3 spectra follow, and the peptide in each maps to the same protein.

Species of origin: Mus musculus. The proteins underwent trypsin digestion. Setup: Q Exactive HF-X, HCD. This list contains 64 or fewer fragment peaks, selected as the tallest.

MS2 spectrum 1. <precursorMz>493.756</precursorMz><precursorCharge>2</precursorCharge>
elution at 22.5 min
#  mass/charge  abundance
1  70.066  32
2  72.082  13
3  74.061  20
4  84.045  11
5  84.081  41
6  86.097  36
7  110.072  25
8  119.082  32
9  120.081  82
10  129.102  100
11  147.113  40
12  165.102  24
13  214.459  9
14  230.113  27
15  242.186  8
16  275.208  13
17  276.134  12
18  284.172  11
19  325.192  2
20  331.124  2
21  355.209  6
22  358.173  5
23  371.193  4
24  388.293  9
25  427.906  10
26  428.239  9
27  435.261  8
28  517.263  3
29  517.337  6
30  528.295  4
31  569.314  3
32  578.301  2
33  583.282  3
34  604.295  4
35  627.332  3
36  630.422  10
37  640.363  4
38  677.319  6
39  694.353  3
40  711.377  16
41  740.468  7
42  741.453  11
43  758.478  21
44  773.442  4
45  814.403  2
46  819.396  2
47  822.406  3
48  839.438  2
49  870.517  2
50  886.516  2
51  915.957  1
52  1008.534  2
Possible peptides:
1) FQNELAHK: 99%
Annotation: {"84.045": "imm. E-H2O", "84.081": "imm. K-NH3", "86.097": "imm. L/I", "110.072": "imm. H", "120.081": "imm. F", "129.102": "y1-H2O", "147.113": "y1", "276.134": "b2", "284.172": "y2", "355.209": "y3", "694.353": "y6-NH3", "711.377": "y6", "822.406": "y7-NH3", "839.438": "y7"}

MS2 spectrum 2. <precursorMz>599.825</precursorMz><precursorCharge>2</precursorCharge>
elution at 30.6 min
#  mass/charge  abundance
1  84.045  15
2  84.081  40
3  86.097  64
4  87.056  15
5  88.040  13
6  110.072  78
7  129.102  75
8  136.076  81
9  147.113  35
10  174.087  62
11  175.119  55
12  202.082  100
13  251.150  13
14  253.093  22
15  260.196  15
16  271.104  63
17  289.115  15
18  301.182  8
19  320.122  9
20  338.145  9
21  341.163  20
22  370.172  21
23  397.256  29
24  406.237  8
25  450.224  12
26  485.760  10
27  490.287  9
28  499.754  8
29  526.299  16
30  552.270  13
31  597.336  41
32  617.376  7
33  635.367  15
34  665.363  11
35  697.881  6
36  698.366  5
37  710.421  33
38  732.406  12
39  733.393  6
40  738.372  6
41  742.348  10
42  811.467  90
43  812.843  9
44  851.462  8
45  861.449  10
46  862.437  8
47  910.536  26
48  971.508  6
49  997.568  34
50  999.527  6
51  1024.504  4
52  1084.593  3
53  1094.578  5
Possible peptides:
1) NSSVTLAEHLK: 99%
Annotation: {"84.045": "imm. E-H2O", "84.081": "imm. K-NH3", "86.097": "imm. L/I", "87.056": "a1", "110.072": "imm. H", "129.102": "y1-H2O", "147.113": "y1", "174.087": "a2", "202.082": "b2", "251.150": "int HL", "260.196": "y2", "271.104": "b3-H2O", "289.115": "b3", "338.145": "int AEH", "370.172": "b4-H2O", "397.256": "y3", "406.237": "y7^2+", "490.287": "y9-H2O^2+", "526.299": "y4", "597.336": "y5", "710.421": "y6", "811.467": "y7", "910.536": "y8", "997.568": "y9", "1084.593": "y10"}

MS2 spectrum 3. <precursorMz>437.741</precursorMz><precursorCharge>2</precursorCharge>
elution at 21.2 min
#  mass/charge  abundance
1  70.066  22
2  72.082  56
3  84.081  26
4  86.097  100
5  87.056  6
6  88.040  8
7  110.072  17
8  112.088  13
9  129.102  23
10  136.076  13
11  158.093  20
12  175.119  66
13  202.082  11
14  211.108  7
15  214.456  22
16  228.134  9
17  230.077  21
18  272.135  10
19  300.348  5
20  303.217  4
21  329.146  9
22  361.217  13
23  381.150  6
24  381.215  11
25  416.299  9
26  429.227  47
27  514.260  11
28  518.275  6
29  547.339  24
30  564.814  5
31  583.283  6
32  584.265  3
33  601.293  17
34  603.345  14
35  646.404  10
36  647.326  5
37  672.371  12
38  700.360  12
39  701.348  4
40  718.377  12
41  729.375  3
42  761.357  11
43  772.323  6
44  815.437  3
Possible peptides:
1) RDLESVR: 98%
Annotation: {"72.082": "imm. V", "86.097": "imm. L/I", "88.040": "imm. D", "112.088": "imm. R-NH3", "158.093": "y1-NH3", "175.119": "y1", "272.135": "b2", "361.217": "y3", "429.227": "parent-NH3^2+", "514.260": "b4", "583.283": "b5-H2O", "584.265": "b5-NH3", "601.293": "b5", "603.345": "y5", "672.371": "a6", "700.360": "b6", "701.348": "y6-NH3", "718.377": "y6"}

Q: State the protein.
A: Uveal autoantigen with coiled-coil domains and ankyrin repeats (Uaca, Q8CGB3).

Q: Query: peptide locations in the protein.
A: FQNELAHK (468-475), RDLESVR (674-680), NSSVTLAEHLK (1163-1173).

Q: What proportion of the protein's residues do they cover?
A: 26 of 1411 residues covered (2%).